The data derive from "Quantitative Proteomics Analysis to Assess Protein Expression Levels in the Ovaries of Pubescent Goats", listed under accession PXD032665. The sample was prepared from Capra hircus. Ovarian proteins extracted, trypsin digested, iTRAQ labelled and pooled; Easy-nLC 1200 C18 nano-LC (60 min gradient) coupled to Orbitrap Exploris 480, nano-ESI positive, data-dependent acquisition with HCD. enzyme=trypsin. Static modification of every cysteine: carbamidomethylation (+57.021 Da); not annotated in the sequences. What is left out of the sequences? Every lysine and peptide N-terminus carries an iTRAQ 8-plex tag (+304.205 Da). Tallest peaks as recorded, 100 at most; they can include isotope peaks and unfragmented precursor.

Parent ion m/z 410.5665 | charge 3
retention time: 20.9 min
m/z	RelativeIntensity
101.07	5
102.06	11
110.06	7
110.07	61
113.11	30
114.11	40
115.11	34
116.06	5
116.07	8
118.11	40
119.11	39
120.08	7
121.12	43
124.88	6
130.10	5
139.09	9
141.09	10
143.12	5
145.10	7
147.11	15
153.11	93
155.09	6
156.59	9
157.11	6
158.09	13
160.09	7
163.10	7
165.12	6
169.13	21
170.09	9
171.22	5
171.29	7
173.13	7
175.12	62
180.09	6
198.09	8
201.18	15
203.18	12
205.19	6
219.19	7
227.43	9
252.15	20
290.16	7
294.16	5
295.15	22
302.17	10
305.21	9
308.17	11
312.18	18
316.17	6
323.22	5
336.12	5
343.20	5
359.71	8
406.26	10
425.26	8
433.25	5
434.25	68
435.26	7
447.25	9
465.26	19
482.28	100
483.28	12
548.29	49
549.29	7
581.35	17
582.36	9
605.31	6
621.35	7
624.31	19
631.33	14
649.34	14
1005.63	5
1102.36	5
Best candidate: ENTVGLHR, firm, 99%
Modifications: only the fixed ones; Order taken from the database: none
Identified fragments: 102.06 imm E, 110.07 imm H, 113.11 reporter ion, 114.11 reporter ion, 115.11 reporter ion, 118.11 reporter ion, 119.11 reporter ion, 121.12 reporter ion, 156.59 y2++, 157.11 y1-H2O+, 158.09 y1-NH3+, 175.12 y1+, 295.15 y2-NH3+, 308.17 internal GLH, 312.18 y2+, 406.26 a1+, 425.26 y3+, 434.25 b1+, 435.26 b1+ iso1, 465.26 y4-NH3+, 482.28 y4+, 483.28 y4+ iso1, 548.29 b2+, 581.35 y5+, 582.36 y5+ iso1, 621.35 a3+, 631.33 b3-H2O+, 649.34 b3+